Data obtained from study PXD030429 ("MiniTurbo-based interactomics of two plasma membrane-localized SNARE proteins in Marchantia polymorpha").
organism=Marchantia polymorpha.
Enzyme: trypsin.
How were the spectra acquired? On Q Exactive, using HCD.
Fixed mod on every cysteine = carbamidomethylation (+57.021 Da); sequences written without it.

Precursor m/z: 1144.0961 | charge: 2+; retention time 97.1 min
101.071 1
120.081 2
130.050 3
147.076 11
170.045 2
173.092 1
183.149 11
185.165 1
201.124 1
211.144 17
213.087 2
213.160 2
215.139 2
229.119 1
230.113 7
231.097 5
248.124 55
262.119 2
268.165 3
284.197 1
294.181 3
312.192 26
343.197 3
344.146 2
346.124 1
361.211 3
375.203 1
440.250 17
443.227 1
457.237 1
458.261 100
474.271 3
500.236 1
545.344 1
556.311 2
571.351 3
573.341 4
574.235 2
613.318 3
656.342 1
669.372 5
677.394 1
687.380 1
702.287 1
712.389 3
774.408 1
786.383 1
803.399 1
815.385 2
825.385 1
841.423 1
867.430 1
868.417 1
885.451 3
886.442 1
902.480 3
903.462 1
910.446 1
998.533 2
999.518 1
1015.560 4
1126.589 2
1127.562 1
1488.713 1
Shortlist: {"VLFNVNSQLQTEDIDIPLTQ": "firm, 99%"}
Chemical formula: C101H163N25O35
Error: +1.4 ppm
Bond coverage: 13 of 19
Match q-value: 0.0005
Protein match: F-ATPase gamma subunit (Mp_5g19870, A0AAF6BK76)
Position in protein: 112-131
Observed mass: 2286.178 Da
Stretches of unproven order: V1-L2, F3-N4, Q10-D13, I14-D15
Assignments: 458.261 [y4+] | 248.124 [y2+] | 312.192 [int PLT] | 440.250 [y4-H2O+] | 211.144 [int IP] | 183.149 [int IP-CO] | 147.076 [y1+] | 230.113 [y2-H2O+] | 669.372 [b6-H2O+] | 231.097 [y2-NH3+] | 573.341 [b5+] | 1015.560 [b9+] | 130.050 [y1-NH3+] | 474.271 [b4+] | 571.351 [y5+] | 294.181 [int PLT-H2O] | 902.480 [b8+] | 343.197 [y3-H2O+] | 361.211 [y3+] | 885.451 [b8-NH3+] | 998.533 [b9-NH3+] | 213.160 [b2+] | 215.139 [int LT] | 262.119 [int FN] | 556.311 [b5-NH3+] | 344.146 [int DID] | 120.081 [imm F] | 1126.589 [b10-NH3+] | 346.124 [int TED] | 201.124 [int DI-CO] | 185.165 [a2+] | 457.237 [b4-NH3+] | 545.344 [a5+] | 101.071 [imm Q] | 1127.562 [y10-NH3+] | 443.227 [int NSQL] | 687.380 [b6+] | 774.408 [b7+] | 375.203 [int LFN] | 229.119 [int DI] | 1488.713 [b13+]